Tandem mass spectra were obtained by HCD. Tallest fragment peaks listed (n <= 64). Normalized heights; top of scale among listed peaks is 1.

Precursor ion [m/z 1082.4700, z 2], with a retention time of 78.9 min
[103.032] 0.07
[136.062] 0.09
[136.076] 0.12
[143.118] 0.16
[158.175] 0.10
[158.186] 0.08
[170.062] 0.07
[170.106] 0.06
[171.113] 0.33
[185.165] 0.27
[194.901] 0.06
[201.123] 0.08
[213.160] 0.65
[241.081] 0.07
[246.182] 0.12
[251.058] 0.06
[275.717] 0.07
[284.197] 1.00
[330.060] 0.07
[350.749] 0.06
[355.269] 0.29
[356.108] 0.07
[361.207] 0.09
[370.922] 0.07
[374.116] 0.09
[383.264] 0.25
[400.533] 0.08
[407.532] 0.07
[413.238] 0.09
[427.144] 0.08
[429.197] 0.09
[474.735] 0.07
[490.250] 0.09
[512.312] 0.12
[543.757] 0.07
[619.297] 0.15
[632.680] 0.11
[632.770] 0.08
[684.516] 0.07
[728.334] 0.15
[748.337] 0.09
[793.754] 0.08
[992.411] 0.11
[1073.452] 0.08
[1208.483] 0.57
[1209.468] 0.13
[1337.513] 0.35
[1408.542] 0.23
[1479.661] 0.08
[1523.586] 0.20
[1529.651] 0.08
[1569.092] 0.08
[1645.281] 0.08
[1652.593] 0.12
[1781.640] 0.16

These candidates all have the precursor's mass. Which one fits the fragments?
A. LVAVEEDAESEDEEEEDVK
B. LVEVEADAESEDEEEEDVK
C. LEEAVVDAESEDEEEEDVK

A, LVAVEEDAESEDEEEEDVK. Matched b and y ion counts: 15 for A, 11 for B and 10 for C.

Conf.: 0.99
Peaks accounted for:
ion	m/z
y_2	246.18
y_3	361.21
y_4	490.25
y_5	619.30
y_6	748.34
y_8	992.41
y_10	1208.48
y_11	1337.51
y_12	1408.54
y_13	1523.59
y_15	1781.64
b_2	213.16
b_3	284.20
b_4	383.26
b_5	512.31
a_2	185.17
a_4	355.27
parent-H2O++	1073.45
internal VA-CO	143.12
internal VA	171.11
internal AVEE	429.20